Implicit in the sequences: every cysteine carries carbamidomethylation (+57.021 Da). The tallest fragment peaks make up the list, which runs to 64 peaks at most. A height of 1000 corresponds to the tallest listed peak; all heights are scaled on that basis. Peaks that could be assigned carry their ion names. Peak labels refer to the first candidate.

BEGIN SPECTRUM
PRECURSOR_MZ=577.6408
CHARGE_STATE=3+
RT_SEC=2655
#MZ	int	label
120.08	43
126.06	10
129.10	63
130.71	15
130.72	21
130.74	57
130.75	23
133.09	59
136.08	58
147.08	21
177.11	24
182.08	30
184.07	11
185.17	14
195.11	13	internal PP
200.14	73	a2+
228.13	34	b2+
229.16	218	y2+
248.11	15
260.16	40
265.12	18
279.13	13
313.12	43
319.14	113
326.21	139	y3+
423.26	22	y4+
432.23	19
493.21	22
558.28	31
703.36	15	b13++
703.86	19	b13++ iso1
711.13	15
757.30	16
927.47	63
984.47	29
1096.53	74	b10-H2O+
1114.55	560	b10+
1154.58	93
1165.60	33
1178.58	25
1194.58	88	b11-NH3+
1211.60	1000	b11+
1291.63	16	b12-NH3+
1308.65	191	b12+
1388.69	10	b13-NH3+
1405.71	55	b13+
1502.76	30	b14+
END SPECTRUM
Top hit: NLKESNKGNEPPPPPL - 90%
Modified residues: none; Elemental formula: C76H123N21O25; Monoisotopic mass: 1729.8999 Da; Mass error: +0.4 ppm; Share of listed intensity explained: 71%; Backbone bonds with an ion: 6 of 15; Protein: E3 ubiquitin-protein ligase KCMF1 (KCMF1, Q9P0J7); Protein positions: 366-381; Taxon: Homo sapiens; Measured neutral mass: 1729.901 Da

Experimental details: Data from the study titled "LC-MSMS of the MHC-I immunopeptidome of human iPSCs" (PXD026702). Organism(s): Homo sapiens. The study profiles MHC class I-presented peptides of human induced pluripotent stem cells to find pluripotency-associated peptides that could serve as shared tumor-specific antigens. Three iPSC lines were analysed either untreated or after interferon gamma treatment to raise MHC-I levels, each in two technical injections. Note that the peptides were measured with no protease digestion. The mass spectrometer was Q Exactive HF.